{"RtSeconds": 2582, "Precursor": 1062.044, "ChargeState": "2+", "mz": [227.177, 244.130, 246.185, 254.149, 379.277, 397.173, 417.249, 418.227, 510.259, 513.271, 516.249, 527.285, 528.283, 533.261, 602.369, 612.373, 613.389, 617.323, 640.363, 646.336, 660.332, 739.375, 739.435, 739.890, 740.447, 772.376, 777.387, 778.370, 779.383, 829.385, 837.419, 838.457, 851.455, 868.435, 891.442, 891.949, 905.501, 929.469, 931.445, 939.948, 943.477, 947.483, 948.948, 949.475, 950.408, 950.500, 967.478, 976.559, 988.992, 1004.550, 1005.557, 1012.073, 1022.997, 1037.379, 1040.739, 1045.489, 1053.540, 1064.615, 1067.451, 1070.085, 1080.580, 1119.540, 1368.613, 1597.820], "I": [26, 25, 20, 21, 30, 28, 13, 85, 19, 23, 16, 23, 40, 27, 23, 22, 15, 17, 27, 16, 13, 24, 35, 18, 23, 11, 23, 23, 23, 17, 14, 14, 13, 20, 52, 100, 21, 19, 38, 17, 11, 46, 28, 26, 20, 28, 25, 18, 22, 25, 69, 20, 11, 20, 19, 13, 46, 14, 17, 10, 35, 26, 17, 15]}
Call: LIDGQLVQHGN(deam)GIMLDGDVK
Confidence in the match: very strong, 98%
Mods: deamidation on N11
Chemical formula: C91H151N25O31S
Calculated monoisotopic mass: 2122.0729 Da
Intensity explained: 48%
Backbone bonds with an ion: 14 of 19
Peak labels:
246.185,y2
418.227,y4
533.261,y5
646.336,y6
777.387,y7
947.483,y9
1119.540,y11
891.442,y17++
948.948,y18++
227.177,b2
527.285,b5
640.363,b6
739.435,b7
1004.550,b9
617.323,b12++
739.375,b14++
988.992,b19++
929.469,y9-H2O
1045.489,y10-NH3
939.948,y18-H2O++
510.259,b5-NH3
612.373,a6
976.559,a9
1053.540,parent-NH3++
891.949,y17++ M+1

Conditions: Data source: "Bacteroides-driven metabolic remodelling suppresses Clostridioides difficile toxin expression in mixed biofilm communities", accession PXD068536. Species of origin: Phocaeicola dorei CL02T00C15. Experimental condition: strain: CL02T00C15; medium: SAB+ broth. The protein sample was treated with trypsin for digestion. Acquisition was done on timsTOF Pro.